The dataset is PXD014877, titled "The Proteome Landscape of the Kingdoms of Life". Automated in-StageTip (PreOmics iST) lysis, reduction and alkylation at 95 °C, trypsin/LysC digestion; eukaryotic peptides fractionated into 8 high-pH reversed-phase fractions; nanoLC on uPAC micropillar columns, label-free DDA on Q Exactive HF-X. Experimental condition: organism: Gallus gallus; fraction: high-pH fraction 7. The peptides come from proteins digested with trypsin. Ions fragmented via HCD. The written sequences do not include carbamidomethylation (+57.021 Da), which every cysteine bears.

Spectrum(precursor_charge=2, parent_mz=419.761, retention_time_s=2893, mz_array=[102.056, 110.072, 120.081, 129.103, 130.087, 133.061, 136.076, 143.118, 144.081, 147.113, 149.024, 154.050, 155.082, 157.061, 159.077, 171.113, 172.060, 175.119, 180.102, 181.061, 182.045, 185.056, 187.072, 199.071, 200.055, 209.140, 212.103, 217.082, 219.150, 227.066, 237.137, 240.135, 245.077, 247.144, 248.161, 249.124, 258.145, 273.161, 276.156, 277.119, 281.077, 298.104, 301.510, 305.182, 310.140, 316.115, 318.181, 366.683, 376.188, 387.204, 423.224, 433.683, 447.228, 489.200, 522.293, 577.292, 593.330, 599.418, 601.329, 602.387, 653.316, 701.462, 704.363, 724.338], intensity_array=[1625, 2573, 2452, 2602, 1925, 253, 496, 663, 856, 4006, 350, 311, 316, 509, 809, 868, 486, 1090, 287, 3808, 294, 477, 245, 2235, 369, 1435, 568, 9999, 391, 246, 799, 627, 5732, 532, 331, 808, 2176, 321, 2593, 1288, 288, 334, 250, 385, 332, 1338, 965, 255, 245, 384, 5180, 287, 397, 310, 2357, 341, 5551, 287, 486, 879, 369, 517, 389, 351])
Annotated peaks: 147.113: y1, 248.161: y2, 305.182: y3, 602.387: y6, 701.462: y7, 237.137: b2, 129.103: y1-H2O, 130.087: y1-NH3, 209.140: a2, 110.072: immonium H
Potential peptides: {"HVALIGTK": 0.98}
Share of listed intensity explained: 19%
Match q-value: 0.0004
Precursor neutral mass: 837.507 Da
Order not fixed by the main ion series: A3-I5